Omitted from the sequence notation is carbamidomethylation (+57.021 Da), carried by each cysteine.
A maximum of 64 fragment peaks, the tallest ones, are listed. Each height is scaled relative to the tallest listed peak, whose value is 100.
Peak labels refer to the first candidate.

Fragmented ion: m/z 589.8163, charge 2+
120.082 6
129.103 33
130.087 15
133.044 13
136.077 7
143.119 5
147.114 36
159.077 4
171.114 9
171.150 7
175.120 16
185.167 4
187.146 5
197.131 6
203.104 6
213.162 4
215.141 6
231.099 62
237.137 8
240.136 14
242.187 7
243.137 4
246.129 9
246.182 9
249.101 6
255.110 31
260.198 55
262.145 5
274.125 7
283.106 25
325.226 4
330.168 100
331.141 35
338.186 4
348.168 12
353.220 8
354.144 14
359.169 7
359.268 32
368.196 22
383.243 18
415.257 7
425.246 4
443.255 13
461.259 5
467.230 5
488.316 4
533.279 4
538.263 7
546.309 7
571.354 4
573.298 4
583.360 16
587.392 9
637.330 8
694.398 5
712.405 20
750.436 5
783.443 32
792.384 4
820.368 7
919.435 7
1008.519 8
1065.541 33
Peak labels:
y1 +K	147.11
y2 +V	246.18
y3 +H	383.24
y5 +SL	583.36
y6 +E	712.41
y7 +A	783.44
y10 +D(-18.01)GA	1008.52
y11 +G	1065.54
y11^2+	533.28
b2 +LG	171.11
b6	467.23
y1-H2O	129.10
y1-NH3	130.09
y6-H2O	694.40
a2	143.12
a3	240.14
internal GD(-18.01)GA	283.11
internal ESL	330.17
internal SLH	338.19
Match: LGD(-18.01)GAAESLHVK [good]
Monoisotopic mass: 1177.6091 Da
Precursor mass error: +7.6 ppm
Intensity explained: 44%
Bond coverage: 8 of 11
Neutral mass: 1177.618 Da
Stretches of unproven order: D3-A5, S8-L9

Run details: The sample was obtained from Arabidopsis thaliana. Experimental condition: strain: Col-0; genotype: wild type; material: seedlings (cotyledons); treatment: lincomycin; time: 6 days after sowing; extract: soluble protein fraction. The proteins were cleaved with trypsin. MS used: Q Exactive.